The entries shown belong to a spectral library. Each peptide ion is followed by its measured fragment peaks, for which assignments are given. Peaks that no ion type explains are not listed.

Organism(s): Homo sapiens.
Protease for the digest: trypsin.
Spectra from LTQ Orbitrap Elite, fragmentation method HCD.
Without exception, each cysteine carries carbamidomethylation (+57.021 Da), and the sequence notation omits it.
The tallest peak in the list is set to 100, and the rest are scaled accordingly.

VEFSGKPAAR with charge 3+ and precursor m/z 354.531
102.055 10 immonium E
120.081 44 immonium F
141.103 9 internal-PA-CO
158.093 3 y1-NH3
169.098 20 internal-PA
175.120 18 y1
186.125 41 internal-GK
201.124 27 a2
207.114 10 internal-FS-CO
207.628 7 y4^2
229.116 8 b2
235.109 3 internal-FS
240.135 20 internal-PAA
246.157 4 y2
249.125 24 internal-EF-CO
255.147 3 internal-SGK-H2O
259.109 3 internal-EF-H2O
273.157 5 internal-SGK
277.120 2 internal-EF
317.194 10 y3
343.702 9 y7^2
397.221 15 y4-NH3
414.248 100 y4
417.237 3 y8^2
542.343 4 y5
599.365 20 y6
669.376 3 y7-NH3
686.398 30 y7
P(correct): 0.99